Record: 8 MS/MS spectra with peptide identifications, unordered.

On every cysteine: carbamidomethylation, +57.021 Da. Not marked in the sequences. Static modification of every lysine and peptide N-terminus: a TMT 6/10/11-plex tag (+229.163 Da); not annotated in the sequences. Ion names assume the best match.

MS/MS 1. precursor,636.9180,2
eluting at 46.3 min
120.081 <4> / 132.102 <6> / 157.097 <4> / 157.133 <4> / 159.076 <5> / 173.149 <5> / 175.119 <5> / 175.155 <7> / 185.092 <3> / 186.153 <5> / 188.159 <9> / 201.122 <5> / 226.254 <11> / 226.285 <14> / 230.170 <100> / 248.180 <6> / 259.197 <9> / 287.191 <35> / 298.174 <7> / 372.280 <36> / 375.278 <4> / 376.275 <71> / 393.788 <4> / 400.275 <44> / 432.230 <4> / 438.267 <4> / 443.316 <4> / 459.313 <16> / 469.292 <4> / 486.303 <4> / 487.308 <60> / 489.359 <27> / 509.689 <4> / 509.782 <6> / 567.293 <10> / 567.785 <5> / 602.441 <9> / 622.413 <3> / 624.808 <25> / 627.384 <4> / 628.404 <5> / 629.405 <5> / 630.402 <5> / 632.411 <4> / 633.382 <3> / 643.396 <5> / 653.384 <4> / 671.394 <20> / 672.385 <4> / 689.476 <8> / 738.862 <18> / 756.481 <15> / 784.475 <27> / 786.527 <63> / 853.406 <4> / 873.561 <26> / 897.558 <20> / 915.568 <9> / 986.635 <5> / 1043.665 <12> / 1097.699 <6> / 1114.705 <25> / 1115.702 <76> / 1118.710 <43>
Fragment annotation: 157.10: int(SP-CO) | 185.09: int(SP) | 201.12: int(LS) | 230.17: intact tag | 259.20: a(1) | 287.19: b(1) | 298.17: int(LSP) | 372.28: a(2) | 376.28: y(1) | 400.28: b(2) | 459.31: a(3) | 469.29: b(3)-H2O | 487.31: b(3) | 489.36: y(2) | 602.44: y(3) | 628.40: precursor-NH3 2+ | 643.40: a(5) | 653.38: b(5)-H2O | 671.39: b(5) | 689.48: y(4) | 756.48: a(6) | 784.48: b(6) | 786.53: y(5) | 873.56: y(6) | 897.56: b(7) | 986.64: y(7)
Call: GLSPSLLK
Confidence: high

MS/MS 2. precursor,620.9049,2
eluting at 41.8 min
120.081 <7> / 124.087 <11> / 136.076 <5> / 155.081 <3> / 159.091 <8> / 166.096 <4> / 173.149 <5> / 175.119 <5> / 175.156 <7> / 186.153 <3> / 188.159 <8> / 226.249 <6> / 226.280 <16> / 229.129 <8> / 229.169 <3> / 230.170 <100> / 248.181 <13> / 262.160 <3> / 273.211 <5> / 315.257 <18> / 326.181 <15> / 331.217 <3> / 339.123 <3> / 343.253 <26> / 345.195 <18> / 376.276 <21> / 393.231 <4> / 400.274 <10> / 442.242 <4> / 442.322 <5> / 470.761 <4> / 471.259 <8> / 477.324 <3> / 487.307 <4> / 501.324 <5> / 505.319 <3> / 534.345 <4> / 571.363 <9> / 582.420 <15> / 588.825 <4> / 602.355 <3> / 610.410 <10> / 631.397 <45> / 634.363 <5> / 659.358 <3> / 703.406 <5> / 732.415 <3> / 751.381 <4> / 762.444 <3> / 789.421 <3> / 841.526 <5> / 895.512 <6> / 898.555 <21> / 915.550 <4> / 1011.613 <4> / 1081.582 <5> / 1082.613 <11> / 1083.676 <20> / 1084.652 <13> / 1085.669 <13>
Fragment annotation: 230.17: intact tag | 315.26: a(1) | 343.25: b(1) | 376.28: y(1) | 400.27: b(2) | 477.32: y(2) | 534.35: y(3) | 582.42: a(4) | 610.41: b(4) | 631.40: y(4) | 841.53: y(6) | 898.56: y(7)
Call: IGPLPGTK
Confidence: high

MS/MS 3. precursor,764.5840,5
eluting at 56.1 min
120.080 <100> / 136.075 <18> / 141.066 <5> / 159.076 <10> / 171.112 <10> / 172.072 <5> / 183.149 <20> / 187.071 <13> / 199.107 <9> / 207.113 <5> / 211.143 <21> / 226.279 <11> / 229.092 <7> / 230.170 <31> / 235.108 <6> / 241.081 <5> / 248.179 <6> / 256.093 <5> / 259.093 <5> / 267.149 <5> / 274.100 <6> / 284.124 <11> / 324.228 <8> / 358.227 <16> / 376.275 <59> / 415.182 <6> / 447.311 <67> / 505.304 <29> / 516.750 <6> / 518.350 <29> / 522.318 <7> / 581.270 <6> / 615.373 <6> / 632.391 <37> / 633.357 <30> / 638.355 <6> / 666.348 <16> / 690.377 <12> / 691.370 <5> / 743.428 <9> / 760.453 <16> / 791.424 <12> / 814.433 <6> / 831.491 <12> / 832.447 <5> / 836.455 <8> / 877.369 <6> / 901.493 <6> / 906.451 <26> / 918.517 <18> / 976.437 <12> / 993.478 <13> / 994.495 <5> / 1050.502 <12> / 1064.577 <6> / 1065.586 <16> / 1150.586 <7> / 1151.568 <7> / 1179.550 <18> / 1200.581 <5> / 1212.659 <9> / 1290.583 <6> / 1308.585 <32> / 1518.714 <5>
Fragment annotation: 120.08: immonium F | 141.07: int(GT-H2O) | 159.08: int(GT) | 171.11: int(PT-CO) | 172.07: int(GN) | 183.15: int(PL-CO) | 187.07: int(GE) | 199.11: int(PT) | 207.11: int(SF-CO) | 211.14: int(PL) | 229.09: int(GGN) | 230.17: intact tag | 235.11: int(SF) | 241.08: int(EE-H2O) | 256.09: int(GTD-H2O) | 259.09: int(EE) | 274.10: int(GTD) | 324.23: int(PLL) | 358.23: b(1) | 376.28: y(1) | 415.18: int(PTSE) | 447.31: y(2) | 505.30: b(2) | 518.35: y(3) | 615.37: y(4)-NH3 | 632.39: y(4) | 633.36: b(3) | 690.38: b(4) | 743.43: y(5)-NH3 | 760.45: y(5) | 791.42: b(5) | 831.49: y(6) | 901.49: y(7)-NH3 | 906.45: b(6) | 918.52: y(7) | 993.48: b(7) | 1050.50: b(8) | 1065.59: y(8) | 1179.55: b(9) | 1212.66: y(9) | 1290.58: b(10)-H2O | 1308.59: b(10) | 1518.71: b(12)
Call: QFQGTDSGEEPLLPTSESFGGNVFFSAQNAAK
Confidence: high

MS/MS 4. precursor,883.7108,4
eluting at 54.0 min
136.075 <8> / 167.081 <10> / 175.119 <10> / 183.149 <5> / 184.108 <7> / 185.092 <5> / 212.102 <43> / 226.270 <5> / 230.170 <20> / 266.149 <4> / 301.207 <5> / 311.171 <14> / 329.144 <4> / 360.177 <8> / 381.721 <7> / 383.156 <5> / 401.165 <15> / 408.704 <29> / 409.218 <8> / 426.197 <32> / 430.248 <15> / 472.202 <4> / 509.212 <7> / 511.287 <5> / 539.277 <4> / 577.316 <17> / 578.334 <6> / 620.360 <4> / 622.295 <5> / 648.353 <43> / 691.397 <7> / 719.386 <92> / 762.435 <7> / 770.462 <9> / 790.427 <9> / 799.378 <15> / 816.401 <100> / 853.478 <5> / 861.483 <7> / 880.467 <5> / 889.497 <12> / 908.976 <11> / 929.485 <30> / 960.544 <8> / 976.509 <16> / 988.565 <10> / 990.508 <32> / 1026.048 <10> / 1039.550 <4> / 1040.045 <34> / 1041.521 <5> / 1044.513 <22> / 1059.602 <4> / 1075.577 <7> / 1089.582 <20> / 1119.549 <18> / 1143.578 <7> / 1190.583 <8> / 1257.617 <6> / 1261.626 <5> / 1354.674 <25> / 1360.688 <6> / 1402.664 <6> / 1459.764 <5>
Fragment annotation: 136.08: immonium Y | 167.08: int(PS-H2O) | 175.12: y(1) | 184.11: int(PN-CO) | 185.09: int(PS) | 212.10: int(PN) | 230.17: intact tag | 301.21: b(1) | 311.17: int(VPN) | 329.14: int(NVD) | 360.18: y(6) 2+ | 401.17: int(PSTD) | 408.70: y(7) 2+ | 426.20: int(PNVD) | 430.25: b(2) | 472.20: int(PSTDA) | 509.21: y(4) | 539.28: int(PNVDL) | 577.32: b(3) | 620.36: a(4) | 622.30: y(5) | 648.35: b(4) | 691.40: a(5) | 719.39: b(5) | 790.43: int(PDKGY) | 799.38: y(7)-NH3 | 816.40: y(7) | 880.47: b(13) 2+ | 889.50: int(PDKGYV) | 908.98: b(14) 2+ | 929.49: y(8) | 990.51: b(15) 2+ | 1040.05: b(16) 2+ | 1044.51: y(9) | 1089.58: b(17) 2+ | 1119.55: b(9) | 1143.58: y(10) | 1190.58: b(10) | 1257.62: y(11) | 1354.67: y(12) | 1402.66: b(12)
Call: AEFAAPSTDAPDKGYVVPNVDLPPLCSSR
Confidence: high

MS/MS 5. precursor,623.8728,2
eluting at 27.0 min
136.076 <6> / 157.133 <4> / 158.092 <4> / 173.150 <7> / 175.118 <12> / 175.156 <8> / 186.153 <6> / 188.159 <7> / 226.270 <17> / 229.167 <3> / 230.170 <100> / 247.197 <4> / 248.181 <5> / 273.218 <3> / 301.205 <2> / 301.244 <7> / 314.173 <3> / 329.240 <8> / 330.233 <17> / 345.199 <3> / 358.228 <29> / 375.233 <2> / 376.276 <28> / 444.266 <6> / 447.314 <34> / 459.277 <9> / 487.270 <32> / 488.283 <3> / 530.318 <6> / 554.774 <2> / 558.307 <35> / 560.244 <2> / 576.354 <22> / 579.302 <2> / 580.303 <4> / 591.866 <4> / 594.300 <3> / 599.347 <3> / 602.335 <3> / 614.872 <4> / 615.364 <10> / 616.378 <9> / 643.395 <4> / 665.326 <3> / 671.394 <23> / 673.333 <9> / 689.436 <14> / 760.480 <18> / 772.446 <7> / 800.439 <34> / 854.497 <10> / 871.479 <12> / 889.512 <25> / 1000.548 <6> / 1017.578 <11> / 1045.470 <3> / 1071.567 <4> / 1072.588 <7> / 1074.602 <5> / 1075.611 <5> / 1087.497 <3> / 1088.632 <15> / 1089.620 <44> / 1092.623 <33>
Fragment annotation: 230.17: intact tag | 314.17: int(EAL) | 330.23: a(1) | 358.23: b(1) | 376.28: y(1) | 447.31: y(2) | 459.28: a(2) | 487.27: b(2) | 530.32: a(3) | 558.31: b(3) | 576.35: y(3) | 614.87: precursor-H2O 2+ | 615.36: precursor-NH3 2+ | 643.40: a(4) | 671.39: b(4) | 689.44: y(4) | 760.48: y(5) | 800.44: b(5) | 871.48: b(6) | 889.51: y(6)
Call: QEALEAK
Confidence: high

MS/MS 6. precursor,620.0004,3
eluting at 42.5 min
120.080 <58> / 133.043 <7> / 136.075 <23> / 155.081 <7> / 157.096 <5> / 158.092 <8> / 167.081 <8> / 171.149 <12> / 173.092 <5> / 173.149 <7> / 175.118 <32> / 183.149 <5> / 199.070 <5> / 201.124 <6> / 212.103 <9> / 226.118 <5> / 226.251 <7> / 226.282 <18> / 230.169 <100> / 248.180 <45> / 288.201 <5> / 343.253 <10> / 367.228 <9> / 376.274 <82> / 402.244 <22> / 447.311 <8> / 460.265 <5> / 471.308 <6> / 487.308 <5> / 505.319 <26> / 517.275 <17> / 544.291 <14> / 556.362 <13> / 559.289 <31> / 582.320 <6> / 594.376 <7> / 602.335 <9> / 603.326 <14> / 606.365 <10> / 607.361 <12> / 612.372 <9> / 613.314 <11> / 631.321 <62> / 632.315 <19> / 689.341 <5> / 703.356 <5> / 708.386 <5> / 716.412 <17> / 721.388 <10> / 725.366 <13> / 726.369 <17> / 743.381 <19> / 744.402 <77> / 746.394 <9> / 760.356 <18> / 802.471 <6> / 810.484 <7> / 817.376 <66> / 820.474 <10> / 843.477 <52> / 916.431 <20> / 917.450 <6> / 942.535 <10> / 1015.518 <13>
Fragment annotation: 158.09: y(1)-NH3 | 175.12: y(1) | 230.17: intact tag | 288.20: y(2) | 402.24: y(3) | 517.28: y(4) | 544.29: b(3) | 603.33: a(4) | 613.31: b(4)-H2O | 631.32: b(4) | 716.41: a(5) | 744.40: b(5) | 760.36: y(7) | 817.38: y(8) | 843.48: b(6) | 942.54: b(7) | 1015.52: y(10)
Call: AENSLVVVGGADDNLR
Confidence: high

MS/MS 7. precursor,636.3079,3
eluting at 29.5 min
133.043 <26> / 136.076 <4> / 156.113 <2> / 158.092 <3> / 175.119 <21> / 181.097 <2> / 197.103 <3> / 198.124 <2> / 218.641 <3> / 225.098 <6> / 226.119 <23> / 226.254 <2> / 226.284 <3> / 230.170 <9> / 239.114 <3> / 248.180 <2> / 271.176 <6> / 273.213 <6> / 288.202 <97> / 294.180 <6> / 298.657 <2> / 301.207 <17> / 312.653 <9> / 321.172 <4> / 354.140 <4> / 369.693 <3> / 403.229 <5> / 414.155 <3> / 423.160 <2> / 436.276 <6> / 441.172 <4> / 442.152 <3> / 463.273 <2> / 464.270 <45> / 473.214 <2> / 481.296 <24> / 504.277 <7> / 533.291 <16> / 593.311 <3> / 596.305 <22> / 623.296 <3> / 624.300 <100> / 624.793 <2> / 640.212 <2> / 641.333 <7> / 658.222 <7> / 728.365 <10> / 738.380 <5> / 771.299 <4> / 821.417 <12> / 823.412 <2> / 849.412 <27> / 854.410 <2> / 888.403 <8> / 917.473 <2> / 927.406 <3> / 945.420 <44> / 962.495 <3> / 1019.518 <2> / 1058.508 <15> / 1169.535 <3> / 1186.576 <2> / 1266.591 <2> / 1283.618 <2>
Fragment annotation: 133.04: immonium C(cam) | 136.08: immonium Y | 158.09: y(1)-NH3 | 175.12: y(1) | 197.10: int(SH-CO) | 198.12: int(PQ-CO) | 225.10: int(SH) | 226.12: int(PQ) | 230.17: intact tag | 239.11: int(HT) | 271.18: y(2)-NH3 | 273.21: a(1) | 288.20: y(2) | 301.21: b(1) | 321.17: y(5) 2+ | 354.14: int(HTD) | 403.23: y(3) | 436.28: a(2) | 441.17: int(SHTD) | 442.15: int(GCSH) | 464.27: b(2) | 473.21: y(8) 2+ | 504.28: y(4) | 596.31: a(3) | 624.30: b(3) | 641.33: y(5) | 728.37: y(6) | 821.42: a(5) | 849.41: b(5) | 888.40: y(7) | 927.41: y(8)-H2O | 945.42: y(8) | 962.50: b(6) | 1019.52: b(7) | 1058.51: y(9) | 1169.54: y(10)-NH3 | 1266.59: b(9) | 1283.62: y(11)
Call: AYCPQIGCSHTDIR
Confidence: high

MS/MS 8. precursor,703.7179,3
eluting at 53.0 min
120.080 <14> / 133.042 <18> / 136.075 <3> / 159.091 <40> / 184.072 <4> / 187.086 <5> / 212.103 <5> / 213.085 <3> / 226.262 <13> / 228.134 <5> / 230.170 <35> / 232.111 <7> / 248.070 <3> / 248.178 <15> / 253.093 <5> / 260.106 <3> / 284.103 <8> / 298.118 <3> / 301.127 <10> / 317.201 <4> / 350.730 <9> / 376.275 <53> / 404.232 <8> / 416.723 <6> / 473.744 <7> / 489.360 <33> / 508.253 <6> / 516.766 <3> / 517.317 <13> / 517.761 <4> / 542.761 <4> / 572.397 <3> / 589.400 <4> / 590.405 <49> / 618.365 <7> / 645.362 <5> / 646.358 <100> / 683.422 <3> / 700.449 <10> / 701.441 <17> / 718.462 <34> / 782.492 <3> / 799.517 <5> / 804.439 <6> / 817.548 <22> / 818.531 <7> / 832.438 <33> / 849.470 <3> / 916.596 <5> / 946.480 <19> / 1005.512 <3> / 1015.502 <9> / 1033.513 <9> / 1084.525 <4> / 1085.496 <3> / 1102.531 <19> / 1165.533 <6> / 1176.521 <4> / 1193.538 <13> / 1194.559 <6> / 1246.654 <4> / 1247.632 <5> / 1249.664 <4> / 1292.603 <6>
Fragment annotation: 133.04: immonium C(cam) | 159.09: immonium W | 228.13: int(VQ) | 230.17: intact tag | 232.11: int(CV-CO) | 248.07: int(SC) | 260.11: int(CV) | 301.13: int(WN) | 317.20: b(1) | 350.73: y(4)-H2O 2+ | 376.28: y(1) | 404.23: b(2) | 489.36: y(2) | 517.32: b(3) | 572.40: y(3)-H2O | 590.41: y(3) | 618.37: a(4) | 646.36: b(4) | 700.45: y(4)-H2O | 701.44: y(4)-NH3 | 718.46: y(4) | 799.52: y(5)-H2O | 804.44: a(5) | 832.44: b(5) | 916.60: y(6) | 946.48: b(6) | 1005.51: a(7) | 1015.50: b(7)-H2O | 1033.51: b(7) | 1176.52: b(8)-NH3 | 1193.54: b(8) | 1292.60: b(9)
Call: SSLEWNSCVVQTLK
Confidence: high

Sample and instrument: The sample was prepared from Homo sapiens. Sample conditions: strain: SaOS-2; material: osteosarcoma cells; tmt mix: MST4 overexpression and empty vector control, three replicates each. Proteins were subjected to digestion with trypsin. The peptide ions were fragmented by HCD; the mass spectrometer was Orbitrap Fusion.